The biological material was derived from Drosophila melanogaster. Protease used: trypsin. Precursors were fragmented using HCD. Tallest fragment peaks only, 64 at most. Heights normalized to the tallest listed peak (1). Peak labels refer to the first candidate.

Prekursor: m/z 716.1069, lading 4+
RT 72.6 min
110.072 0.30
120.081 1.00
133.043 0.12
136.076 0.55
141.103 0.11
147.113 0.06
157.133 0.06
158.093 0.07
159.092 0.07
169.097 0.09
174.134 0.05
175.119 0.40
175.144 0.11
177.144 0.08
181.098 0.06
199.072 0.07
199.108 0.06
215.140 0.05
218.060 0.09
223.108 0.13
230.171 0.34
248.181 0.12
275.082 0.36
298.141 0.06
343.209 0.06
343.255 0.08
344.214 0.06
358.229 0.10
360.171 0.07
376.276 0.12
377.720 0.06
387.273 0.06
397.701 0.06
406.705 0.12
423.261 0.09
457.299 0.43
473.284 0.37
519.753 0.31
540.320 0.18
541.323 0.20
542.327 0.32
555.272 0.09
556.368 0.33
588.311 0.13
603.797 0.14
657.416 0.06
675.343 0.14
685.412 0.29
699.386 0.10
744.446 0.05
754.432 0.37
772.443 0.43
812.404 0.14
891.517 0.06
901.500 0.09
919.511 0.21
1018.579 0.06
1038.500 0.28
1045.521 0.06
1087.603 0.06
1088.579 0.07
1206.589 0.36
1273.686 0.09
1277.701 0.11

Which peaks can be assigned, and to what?
- y(1), 175.119
- y(4), 473.284
- y(5), 588.311
- y(6), 675.343
- y(7), 812.404
- y(7)^2+, 406.705
- y(9), 1038.500
- y(9)^2+, 519.753
- y(10)^2+, 555.272
- y(11), 1206.589
- y(11)^2+, 603.797
- b(2), 358.229
- b(3), 457.299
- b(4), 556.368
- b(5), 685.412
- b(6), 772.443
- b(7), 919.511
- b(8), 1018.579
- y(1)-NH3, 158.093
- y(7)-H2O^2+, 397.701
- b(6)-H2O, 754.432
- b(7)-H2O, 901.500
- b(9)-H2O, 1087.603
- a(5), 657.416
- a(6), 744.446
- a(7), 891.517
- int. PA-CO, 141.103
- int. PA, 169.097
- int. C[Carbamidomethyl]G, 218.060
- int. C[Carbamidomethyl]GG, 275.082
- int. APE, 298.141
- imm. H, 110.072
- imm. F, 120.081
- imm. C(cam), 133.043
- imm. Y, 136.076
- cleaved tag, 230.171

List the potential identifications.
[TMT6plex]-GAVVESFVSYC[Carbamidomethyl]GGLPAPEHSN[Deamidated]NALR (confident)

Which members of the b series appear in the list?
b2, b3, b4, b5, b6, b7 and b8.

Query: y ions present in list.
y1, y4, y5, y6, y7, y9, y10 and y11.

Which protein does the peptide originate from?
Alpha-aminoadipic semialdehyde synthase, mitochondrial (BEST:CK02318, Q6NP53), residues 663 to 687 (not unique: other genes encoding it, 1).

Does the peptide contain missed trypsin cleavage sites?
It has none.